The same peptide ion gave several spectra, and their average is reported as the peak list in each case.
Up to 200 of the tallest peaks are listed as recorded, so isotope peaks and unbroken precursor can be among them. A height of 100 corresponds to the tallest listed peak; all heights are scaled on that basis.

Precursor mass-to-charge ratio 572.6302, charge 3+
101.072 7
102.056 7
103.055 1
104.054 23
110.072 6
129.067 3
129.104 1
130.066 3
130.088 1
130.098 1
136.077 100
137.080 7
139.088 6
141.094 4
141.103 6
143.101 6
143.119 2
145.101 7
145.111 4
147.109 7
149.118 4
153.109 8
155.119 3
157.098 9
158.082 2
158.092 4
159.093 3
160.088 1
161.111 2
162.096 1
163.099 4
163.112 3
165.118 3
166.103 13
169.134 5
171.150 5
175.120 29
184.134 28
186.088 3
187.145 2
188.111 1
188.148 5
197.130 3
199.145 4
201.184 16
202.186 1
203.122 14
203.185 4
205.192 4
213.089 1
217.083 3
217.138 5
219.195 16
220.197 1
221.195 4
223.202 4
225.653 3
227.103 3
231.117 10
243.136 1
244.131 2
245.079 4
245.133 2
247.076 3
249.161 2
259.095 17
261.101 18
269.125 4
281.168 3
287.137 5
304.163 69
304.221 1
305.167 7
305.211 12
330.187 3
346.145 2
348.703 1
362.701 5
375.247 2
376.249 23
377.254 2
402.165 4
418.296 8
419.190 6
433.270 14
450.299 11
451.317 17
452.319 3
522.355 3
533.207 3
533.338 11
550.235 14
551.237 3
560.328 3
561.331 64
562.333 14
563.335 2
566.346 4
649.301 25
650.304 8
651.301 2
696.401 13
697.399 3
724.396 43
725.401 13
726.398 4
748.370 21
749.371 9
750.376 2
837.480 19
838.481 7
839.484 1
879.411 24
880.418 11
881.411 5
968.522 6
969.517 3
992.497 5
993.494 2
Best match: (itraq8)-AGQYLMVVMDER
Chance of being right: 99%
Could also be: none
Modifications: an iTRAQ 8-plex tag on the N-terminus; Formula: C67[13C]7H122N19[15N]O22S2; Theoretical neutral mass: 1714.8689 Da; Intensity explained: 69%; Bond coverage: 11 of 11; Stretches of unproven order: none
Peak labels: immonium Q 101.07; immonium E 102.06; immonium M 104.05; immonium Y 136.08; immonium Y 13C 137.08; y1-NH3 158.09; internal VV-CO 171.15; y1 175.12; internal GQ 186.09; internal VV 199.15; internal MV-CO 203.12; internal DE-CO 217.08; internal LM-CO 217.14; internal MV 231.12; internal DE 245.08; internal LM 245.13; internal MD 247.08; y2-NH3 287.14; y2 304.16; y2 13C 305.17; tag ion 305.21; internal MVV 330.19; internal VMD 346.15; b1 376.25; b1 13C 377.25; y3-NH3 402.17; y3 419.19; b2 433.27; y4-NH3 533.21; a3 533.34; y4 550.24; y4 13C 551.24; b3 561.33; b3 13C 562.33; b3 13C2 563.34; y5 649.30; y5 13C 650.30; y5 13C2 651.30; a4 696.40; a4 13C 697.40; b4 724.40; b4 13C 725.40; b4 13C2 726.40; y6 748.37; y6 13C 749.37; y6 13C2 750.38; b5 837.48; b5 13C 838.48; b5 13C2 839.48; y7 879.41; y7 13C 880.42; y7 13C2 881.41; b6 968.52; b6 13C 969.52; y8 992.50; y8 13C 993.49

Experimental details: Species sampled: Escherichia coli. Fragmentation by HCD.